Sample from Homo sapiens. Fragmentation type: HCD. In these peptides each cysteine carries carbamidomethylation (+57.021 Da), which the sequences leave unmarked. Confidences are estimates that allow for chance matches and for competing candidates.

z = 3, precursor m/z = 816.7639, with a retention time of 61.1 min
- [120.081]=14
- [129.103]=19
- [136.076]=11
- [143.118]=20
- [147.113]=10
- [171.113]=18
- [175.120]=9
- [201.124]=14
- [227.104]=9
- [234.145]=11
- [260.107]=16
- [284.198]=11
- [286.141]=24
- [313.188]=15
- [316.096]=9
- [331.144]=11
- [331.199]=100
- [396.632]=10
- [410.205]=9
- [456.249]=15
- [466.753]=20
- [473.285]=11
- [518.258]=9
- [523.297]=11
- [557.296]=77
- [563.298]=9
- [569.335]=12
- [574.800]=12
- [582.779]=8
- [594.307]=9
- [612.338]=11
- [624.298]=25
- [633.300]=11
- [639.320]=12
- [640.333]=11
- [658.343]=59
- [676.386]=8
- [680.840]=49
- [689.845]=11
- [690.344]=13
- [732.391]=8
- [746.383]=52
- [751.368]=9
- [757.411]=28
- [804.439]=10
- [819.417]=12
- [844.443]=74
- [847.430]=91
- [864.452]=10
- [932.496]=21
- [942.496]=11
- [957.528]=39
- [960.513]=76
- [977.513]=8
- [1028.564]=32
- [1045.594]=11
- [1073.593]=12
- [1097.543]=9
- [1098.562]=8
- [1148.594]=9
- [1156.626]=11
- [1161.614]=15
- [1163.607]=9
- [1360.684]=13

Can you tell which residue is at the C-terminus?
K, lysine.

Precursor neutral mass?
(m/z − 1.00728) × 3 = 2447.270 Da.

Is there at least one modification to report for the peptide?
None.

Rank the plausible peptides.
GIIGDIYSTGLAMQALSVTPEPSK
Estimated confidence: high, 99%

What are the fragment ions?
y1 at 147.113; y2 at 234.145; y3 at 331.199; y5 at 557.296; y6 at 658.343; y7 at 757.411; y8 at 844.443; y9 at 957.528; y10 at 1028.564; y11 at 1156.626; b2 at 171.113; b3 at 284.198; b5 at 456.249; b6 at 569.335; b7 at 732.391; b12 at 1161.614; y1-H2O at 129.103; y3-H2O at 313.188; y6-H2O at 640.333; a2 at 143.118; internal LS at 201.124; internal PE at 227.104; internal MQ at 260.107; internal IGD at 286.141; internal AMQ at 331.144; Y immonium at 136.076

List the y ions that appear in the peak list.
y1, y2, y3, y5, y6, y7, y8, y9, y10 and y11.

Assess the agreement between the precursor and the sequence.
Taking 816.7612 as the calculated m/z, the error equals +3.3 ppm.